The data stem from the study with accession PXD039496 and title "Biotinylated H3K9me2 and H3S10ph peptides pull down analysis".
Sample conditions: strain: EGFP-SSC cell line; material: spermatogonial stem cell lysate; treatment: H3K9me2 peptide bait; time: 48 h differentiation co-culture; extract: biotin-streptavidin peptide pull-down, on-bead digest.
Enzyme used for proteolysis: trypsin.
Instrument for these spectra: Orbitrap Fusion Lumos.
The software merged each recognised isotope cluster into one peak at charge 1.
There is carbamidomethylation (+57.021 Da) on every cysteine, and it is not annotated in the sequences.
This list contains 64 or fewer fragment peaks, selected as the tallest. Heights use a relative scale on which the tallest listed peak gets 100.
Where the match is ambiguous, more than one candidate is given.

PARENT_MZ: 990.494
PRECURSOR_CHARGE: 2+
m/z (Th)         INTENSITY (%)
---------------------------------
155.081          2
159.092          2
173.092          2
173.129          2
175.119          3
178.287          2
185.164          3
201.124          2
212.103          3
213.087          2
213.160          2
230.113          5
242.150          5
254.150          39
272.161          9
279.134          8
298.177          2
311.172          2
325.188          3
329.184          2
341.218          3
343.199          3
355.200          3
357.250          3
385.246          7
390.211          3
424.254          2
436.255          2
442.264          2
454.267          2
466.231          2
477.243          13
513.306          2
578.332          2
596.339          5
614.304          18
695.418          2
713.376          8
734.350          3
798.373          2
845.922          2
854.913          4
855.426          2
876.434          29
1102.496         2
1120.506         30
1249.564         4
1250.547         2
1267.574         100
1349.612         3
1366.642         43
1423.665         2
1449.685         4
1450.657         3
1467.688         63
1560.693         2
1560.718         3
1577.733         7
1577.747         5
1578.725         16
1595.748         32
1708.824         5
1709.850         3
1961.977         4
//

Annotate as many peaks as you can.
ion	m/z
b2-H2O	155.08
b2	173.09
internal TV-CO	173.13
y1	175.12
internal VL-CO	185.16
internal TV	201.12
internal QT-H2O	212.10
internal VL	213.16
internal QT	230.11
internal LQ	242.15
b3-H2O	254.15
b3	272.16
internal QTV-H2O	311.17
internal LQT-H2O	325.19
internal QTV	329.18
internal VLQ	341.22
internal LQT	343.20
a4	357.25
b4	385.25
y3	390.21
internal TVLQ	442.26
y4	477.24
b5	513.31
b6-H2O	596.34
y5	614.30
b7-H2O	695.42
y6	713.38
y12++	734.35
y13++	798.37
y14-H2O++	845.92
y14++	854.91
y7	876.43
y9-H2O	1102.50
y9	1120.51
y10-H2O	1249.56
y10-NH3	1250.55
y10	1267.57
y11-NH3	1349.61
y11	1366.64
y12-H2O	1449.69
y12-NH3	1450.66
y12	1467.69
y13-H2O	1577.73
y13-NH3	1578.73
y13	1595.75
y14	1708.82

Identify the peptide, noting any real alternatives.
ATVLQTVFEDYVHSSQR
Posterior probability: 99%

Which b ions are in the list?
b2, b3, b4 and b5.

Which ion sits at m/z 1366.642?
m/z 1366.642, ion y11, the last 11 residues (VFEDYVHSSQR), charge 1+.